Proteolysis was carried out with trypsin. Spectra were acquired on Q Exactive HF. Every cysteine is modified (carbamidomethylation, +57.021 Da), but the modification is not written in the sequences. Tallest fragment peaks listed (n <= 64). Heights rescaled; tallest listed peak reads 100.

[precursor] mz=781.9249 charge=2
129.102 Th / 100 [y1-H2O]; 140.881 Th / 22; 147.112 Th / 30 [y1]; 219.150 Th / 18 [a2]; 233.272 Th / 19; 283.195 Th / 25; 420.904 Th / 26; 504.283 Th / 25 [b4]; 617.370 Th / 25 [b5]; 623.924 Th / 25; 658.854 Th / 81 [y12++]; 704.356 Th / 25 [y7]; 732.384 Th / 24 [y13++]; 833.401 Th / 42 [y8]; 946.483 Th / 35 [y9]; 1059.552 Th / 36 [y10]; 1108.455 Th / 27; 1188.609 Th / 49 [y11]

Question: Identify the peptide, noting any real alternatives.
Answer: VFKELIEKGGDAEK
Confidence in the match: almost certain
Alternatives: nothing close

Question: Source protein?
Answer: Aspartyl/glutamyl-tRNA(Asn/Gln) amidotransferase subunit B (gatB, A0ABM5LTF7), residues 390 to 403.

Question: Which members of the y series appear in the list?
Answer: y1, y7, y8, y9, y10, y11, y12 and y13.

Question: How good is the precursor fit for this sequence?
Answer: That is an error of 0.0 ppm, since the calculated m/z is 781.9249.